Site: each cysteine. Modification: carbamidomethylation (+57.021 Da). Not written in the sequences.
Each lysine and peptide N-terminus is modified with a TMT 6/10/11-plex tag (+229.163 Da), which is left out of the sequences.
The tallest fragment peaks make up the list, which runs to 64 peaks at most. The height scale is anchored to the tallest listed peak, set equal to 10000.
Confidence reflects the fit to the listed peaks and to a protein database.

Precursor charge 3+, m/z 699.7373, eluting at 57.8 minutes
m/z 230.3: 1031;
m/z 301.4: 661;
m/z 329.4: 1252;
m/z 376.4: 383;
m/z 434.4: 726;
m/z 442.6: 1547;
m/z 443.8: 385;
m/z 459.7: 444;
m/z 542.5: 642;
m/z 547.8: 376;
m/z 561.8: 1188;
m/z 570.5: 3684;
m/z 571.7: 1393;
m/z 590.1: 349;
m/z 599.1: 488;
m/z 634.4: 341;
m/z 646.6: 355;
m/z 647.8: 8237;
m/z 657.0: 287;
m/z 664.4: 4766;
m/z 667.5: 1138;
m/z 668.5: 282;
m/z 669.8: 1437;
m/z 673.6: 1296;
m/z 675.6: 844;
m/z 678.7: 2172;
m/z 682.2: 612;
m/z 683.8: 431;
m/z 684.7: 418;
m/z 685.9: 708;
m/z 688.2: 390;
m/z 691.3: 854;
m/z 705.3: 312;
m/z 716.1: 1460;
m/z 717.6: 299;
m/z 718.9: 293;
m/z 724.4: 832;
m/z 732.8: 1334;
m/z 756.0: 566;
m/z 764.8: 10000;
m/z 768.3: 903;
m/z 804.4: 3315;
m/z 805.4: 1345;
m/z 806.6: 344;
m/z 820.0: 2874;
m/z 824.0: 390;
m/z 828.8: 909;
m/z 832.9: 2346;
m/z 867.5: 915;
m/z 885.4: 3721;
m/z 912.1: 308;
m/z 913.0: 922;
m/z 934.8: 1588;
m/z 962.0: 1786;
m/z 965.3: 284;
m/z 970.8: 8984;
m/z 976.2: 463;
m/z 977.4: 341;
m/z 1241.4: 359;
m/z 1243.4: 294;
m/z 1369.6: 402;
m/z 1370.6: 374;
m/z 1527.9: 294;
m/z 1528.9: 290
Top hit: VLQPPKGDVAAECVR
Conf.: 99%
Mods: only the fixed ones
Precursor mass error: +3.9 ppm
Matched intensity: 57%
Taxon: Homo sapiens
Order taken from the database: P5-K6
Peak annotations:
301.4  a1
329.4  b1
434.4  y3
442.6  b2
443.8  b2+i
542.5  a3
561.8  b6(2+)
570.5  b3
571.7  b3+i
590.1  b7(2+)
634.4  y5
647.8  b8(2+)
667.5  b4 or y10(2+)
705.3  y6
716.1  y11(2+)
732.8  b10(2+)
764.8  y12(2+)
768.3  b11(2+)
804.4  y7
805.4  y7+i
828.8  y13(2+)
832.9  b12(2+)
885.4  y14(2+)
913.0  b13(2+)
962.0  b14(2+)
1527.9  y12
1528.9  y12+i

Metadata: Sample organism: Homo sapiens. Conditions of this sample: run type: fraction series; material: hiPSC-derived pancreatic endocrine cells and adult pancreatic islets (mixed in TMT pool); extract: basic pH reversed-phase peptide fraction. The protease used was trypsin. Instrument used: Orbitrap Fusion. Fragmentation used: CID. Fragment tolerance: 0.5 m/z.